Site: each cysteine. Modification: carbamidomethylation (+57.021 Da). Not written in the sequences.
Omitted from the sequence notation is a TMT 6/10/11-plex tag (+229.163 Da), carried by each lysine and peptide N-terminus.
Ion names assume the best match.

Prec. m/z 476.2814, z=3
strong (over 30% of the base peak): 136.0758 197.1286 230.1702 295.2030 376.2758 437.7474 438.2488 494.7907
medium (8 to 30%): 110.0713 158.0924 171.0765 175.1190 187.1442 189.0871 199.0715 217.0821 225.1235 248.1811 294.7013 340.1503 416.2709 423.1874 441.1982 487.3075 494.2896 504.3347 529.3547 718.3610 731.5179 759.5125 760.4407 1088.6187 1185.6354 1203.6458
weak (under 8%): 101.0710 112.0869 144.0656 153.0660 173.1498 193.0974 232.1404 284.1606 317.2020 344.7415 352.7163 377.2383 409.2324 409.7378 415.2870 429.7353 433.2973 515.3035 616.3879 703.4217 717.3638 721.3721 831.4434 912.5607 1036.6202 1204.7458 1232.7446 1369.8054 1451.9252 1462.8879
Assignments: 101.0710 -> Imm-Q, 136.0758 -> Imm-Y, 230.1702 -> whole tag, 317.2020 -> b1, 376.2758 -> y1, 416.2709 -> b2, 487.3075 -> y2-17, 504.3347 -> y2, 529.3547 -> b3, 616.3879 -> b4, 703.4217 -> b5, 760.4407 -> b6
Suggested sequence: SVLSSGYQK
How sure: firm
Could also be: none
Modifications: only the fixed ones | Mass error: -0.7 ppm | Backbone bonds with an ion: 8 of 8 | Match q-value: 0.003 | From protein: Torsin-1A-interacting protein 1 (TOR1AIP1, Q5JTV8) | Species: Homo sapiens

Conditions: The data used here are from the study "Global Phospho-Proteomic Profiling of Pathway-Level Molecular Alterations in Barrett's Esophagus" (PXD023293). The sample material stems from Homo sapiens. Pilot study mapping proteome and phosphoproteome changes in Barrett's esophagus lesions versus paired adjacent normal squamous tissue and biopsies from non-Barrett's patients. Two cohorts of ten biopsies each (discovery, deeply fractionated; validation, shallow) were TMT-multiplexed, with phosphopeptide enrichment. Experimental condition: material: esophageal biopsy; multiplexed: Barrett's esophagus, paired adjacent normal and non-Barrett's control biopsies. Digestion was done with trypsin. The mass spectrometer was Q Exactive HF-X. Where isotope peaks gave a fragment's charge, it was converted to its singly charged m/z.